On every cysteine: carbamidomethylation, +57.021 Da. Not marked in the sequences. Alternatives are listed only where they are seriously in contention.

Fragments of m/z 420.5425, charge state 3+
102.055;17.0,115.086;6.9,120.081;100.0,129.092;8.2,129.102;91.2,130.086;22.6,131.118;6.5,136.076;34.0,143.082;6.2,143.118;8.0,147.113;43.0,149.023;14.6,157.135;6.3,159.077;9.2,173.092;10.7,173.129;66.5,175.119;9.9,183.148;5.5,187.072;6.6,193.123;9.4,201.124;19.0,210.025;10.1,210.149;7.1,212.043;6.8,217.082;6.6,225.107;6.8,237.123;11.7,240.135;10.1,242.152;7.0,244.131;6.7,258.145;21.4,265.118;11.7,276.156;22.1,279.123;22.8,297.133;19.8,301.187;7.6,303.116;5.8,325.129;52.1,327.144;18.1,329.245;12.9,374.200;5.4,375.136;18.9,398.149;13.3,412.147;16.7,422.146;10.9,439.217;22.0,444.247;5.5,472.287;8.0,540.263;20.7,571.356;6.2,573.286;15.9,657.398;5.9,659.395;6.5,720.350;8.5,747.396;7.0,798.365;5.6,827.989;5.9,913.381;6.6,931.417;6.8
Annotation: y1 +K (147.113), y2 +E (276.156), y3 +Y (439.217), y4 +T (540.263), y7 +DEF (931.417), b2 +SL (201.124), b4 +KD (444.247), b5 +E (573.286), b6 +F (720.350), y1-18 (129.102), y1-17 (130.086), y2-18 (258.145), y6-18 (798.365), y7-18 (913.381), a2 (173.129), internal TY-28 (237.123), internal KD (244.131), internal TY (265.118), Imm-E (102.055), Imm-F (120.081), Imm-Y (136.076)
Peptide candidates:
- SLKDEFTYEK, 0.99
PTMs: none; Calculated monoisotopic mass: 1258.6081 Da; Taxon: Homo sapiens; Termini: one end was not made by the enzyme

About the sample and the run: The sample was prepared from Homo sapiens. The sample: strain: Saos-2; material: cells; genotype: adenoviral overexpression of DNp73beta; extract: co-immunoprecipitate. Digest: trypsin. Peptides were fragmented with HCD and the spectra were recorded on Q Exactive HF.